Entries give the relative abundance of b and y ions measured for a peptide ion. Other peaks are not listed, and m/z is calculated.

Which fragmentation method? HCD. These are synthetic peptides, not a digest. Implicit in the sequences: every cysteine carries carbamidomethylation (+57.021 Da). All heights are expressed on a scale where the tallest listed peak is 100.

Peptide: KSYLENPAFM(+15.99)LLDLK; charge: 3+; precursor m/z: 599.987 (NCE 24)
(895.496 100) = y(7),
(735.367 97) = b(6),
(532.296 47) = y(9)++,
(448.252 34) = y(7)++,
(748.427 34) = y(6),
(903.457 30) = b(8),
(416.714 29) = b(7)++,
(452.232 26) = b(8)++,
(601.392 22) = y(5),
(599.284 18) = b(10)++,
(375.224 17) = y(3),
(260.197 16) = y(2),
(488.308 15) = y(4),
(368.187 11) = b(6)++,
(621.324 10) = b(5),
(655.826 9) = b(11)++,
(525.766 8) = b(9)++,
(966.533 7) = y(8),
(589.318 6) = y(10)++,
(1063.586 6) = y(9),
(147.113 5) = y(1),
(374.717 5) = y(6)++,
(492.282 5) = b(4),
(769.882 5) = b(13)++,
(1050.526 5) = b(9),
(712.368 3) = b(12)++,
(379.198 2) = b(3),
(1197.561 2) = b(10),
(311.166 1) = b(5)++,
(826.424 1) = b(14)++

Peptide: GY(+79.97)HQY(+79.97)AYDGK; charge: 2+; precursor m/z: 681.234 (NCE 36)
(204.134 100) = y(2),
(147.113 37) = y(1),
(319.161 32) = y(3),
(566.176 31) = b(4),
(438.117 27) = b(3),
(809.206 26) = b(5),
(880.243 21) = b(6),
(531.208 20) = y(8)++,
(482.225 12) = y(4),
(796.291 12) = y(6),
(301.058 11) = b(2),
(1043.306 10) = b(7),
(1158.333 9) = b(8),
(553.262 6) = y(5)

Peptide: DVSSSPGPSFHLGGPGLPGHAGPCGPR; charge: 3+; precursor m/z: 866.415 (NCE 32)
(1061.524 100) = y(22)++,
(1005.468 99) = y(10),
(503.238 68) = y(10)++,
(215.103 55) = b(2),
(714.335 48) = y(7),
(643.298 44) = y(6),
(1006.485 35) = b(22)++,
(1386.670 34) = y(15),
(302.135 25) = b(3),
(426.201 22) = y(8)++,
(1012.997 21) = y(21)++,
(1192.072 20) = y(25)++,
(818.910 19) = y(17)++,
(984.487 19) = y(20)++,
(1118.552 16) = y(11),
(908.416 15) = y(9),
(851.394 13) = y(8),
(1272.627 13) = y(13),
(586.277 12) = y(5),
(1105.040 12) = y(23)++,
(1499.754 12) = y(16),
(693.838 10) = y(15)++,
(1148.556 10) = y(24)++,
(1329.648 9) = y(14),
(750.380 7) = y(16)++,
(454.711 6) = y(9)++,
(1636.812 6) = y(17),
(329.193 5) = y(3),
(636.817 5) = y(13)++,
(892.444 5) = y(18)++,
(1592.770 5) = b(17),
(175.119 4) = y(1),
(389.167 4) = b(4),
(559.780 4) = y(11)++,
(1098.485 4) = b(11),
(1175.574 4) = y(12),
(1211.569 4) = b(12),
(272.172 3) = y(2),
(665.328 3) = y(14)++,
(1325.612 3) = b(14),
(1479.686 3) = b(16),
(476.199 2) = b(5),
(796.889 1) = b(17)++

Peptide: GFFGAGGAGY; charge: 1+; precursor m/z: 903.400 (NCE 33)
(239.103 100) = y(2),
(205.097 76) = b(2),
(352.166 44) = b(3),
(409.187 39) = b(4),
(182.081 36) = y(1),
(310.140 30) = y(3),
(424.183 30) = y(5),
(495.220 19) = y(6),
(552.241 19) = y(7),
(480.224 16) = b(5),
(699.310 16) = y(8),
(367.161 15) = y(4),
(537.246 13) = b(6),
(594.267 13) = b(7),
(665.304 11) = b(8),
(722.326 4) = b(9)

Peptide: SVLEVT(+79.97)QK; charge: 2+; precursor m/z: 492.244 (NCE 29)
(797.380 100) = y(6),
(187.108 64) = b(2),
(684.296 25) = y(5),
(555.254 16) = y(4),
(399.194 11) = y(6)++,
(300.192 10) = b(3),
(275.171 9) = y(2),
(456.185 8) = y(3),
(147.113 5) = y(1),
(429.234 5) = b(4),
(896.449 1) = y(7)

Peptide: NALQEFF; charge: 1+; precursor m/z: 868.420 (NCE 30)
(299.171 100) = b(3),
(186.087 56) = b(2),
(556.273 30) = b(5),
(427.230 22) = b(4),
(313.155 19) = y(2),
(166.086 18) = y(1),
(570.256 6) = y(4)

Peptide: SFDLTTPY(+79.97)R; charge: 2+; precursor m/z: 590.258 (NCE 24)
(717.297 100) = y(5),
(350.135 87) = b(3),
(616.249 78) = y(4),
(515.201 56) = y(3),
(945.408 56) = y(7),
(235.108 32) = b(2),
(830.381 29) = y(6),
(463.219 18) = b(4),
(564.266 15) = b(5),
(665.314 3) = b(6),
(415.694 2) = y(6)++,
(473.208 2) = y(7)++,
(546.742 2) = y(8)++,
(359.152 1) = y(5)++

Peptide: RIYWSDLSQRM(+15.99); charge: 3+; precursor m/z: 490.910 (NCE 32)
(821.394 100) = b(6),
(537.245 74) = y(4),
(166.053 43) = y(1),
(433.256 31) = b(3),
(650.329 22) = y(5),
(450.213 19) = y(3),
(619.335 18) = b(4),
(765.356 10) = y(6),
(706.367 9) = b(5),
(270.192 7) = b(2),
(852.388 7) = y(7),
(322.154 6) = y(2),
(934.478 5) = b(7)

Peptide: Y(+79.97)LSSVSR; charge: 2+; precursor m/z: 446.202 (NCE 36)
(535.283 100) = y(5),
(448.251 21) = y(4),
(175.119 14) = y(1),
(262.151 12) = y(2),
(648.367 9) = y(6),
(361.219 8) = y(3),
(357.121 6) = b(2),
(444.153 2) = b(3)